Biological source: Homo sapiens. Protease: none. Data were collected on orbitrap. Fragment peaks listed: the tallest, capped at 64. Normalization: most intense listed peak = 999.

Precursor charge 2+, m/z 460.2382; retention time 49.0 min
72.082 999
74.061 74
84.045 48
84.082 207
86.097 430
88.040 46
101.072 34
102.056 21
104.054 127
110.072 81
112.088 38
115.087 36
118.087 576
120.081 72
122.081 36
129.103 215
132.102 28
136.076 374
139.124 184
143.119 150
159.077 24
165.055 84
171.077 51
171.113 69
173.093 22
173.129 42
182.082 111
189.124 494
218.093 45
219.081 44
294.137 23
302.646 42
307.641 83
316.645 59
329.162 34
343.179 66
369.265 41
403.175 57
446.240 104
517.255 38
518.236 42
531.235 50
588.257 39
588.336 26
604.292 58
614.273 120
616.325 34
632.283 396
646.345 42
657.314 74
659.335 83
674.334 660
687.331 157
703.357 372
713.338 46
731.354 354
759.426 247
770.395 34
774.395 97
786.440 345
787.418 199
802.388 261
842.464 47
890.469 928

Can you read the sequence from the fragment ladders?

A neutral mass of 918.462 Da follows from the precursor at m/z 460.2382 with charge 2+.

The b ladder begins at 1.007 (a proton) and is read from the N-terminus:
b? 403.175: +402.168 = a gap of unknown composition
b? 531.235: +128.060 = Q
b? 632.283: +101.048 = T
b? 731.354: +99.071 = V
b? 802.388: +71.034 = A
Subtracting water and the last b ion from MH+: 99.07 = V

Together the steps give {402.168}QTVAV, with each open stretch written as its mass.

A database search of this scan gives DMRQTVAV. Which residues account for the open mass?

402.168: DMR, 402.169 by calculation
Peptide mass: 918.459 Da (calculated).

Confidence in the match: secure
Peak labels: 72.08: imm V, 118.09: y1, 189.12: y2, 632.28: b5, 703.36: a6, 731.35: b6, 802.39: b7, 787.42: y7-NH3, 104.05: imm M, 614.27: b5-H2O, 774.40: a7, 307.64: b5-H2O^2+, 74.06: imm T, 171.11: y2-H2O, 316.65: b5^2+, 604.29: a5, 403.18: b3, 531.24: b4, 84.05: imm Q-NH3, 88.04: a1, 713.34: b6-H2O, 219.08: a2, 517.26: int(MRQT), 112.09: imm R-NH3, 101.07: imm Q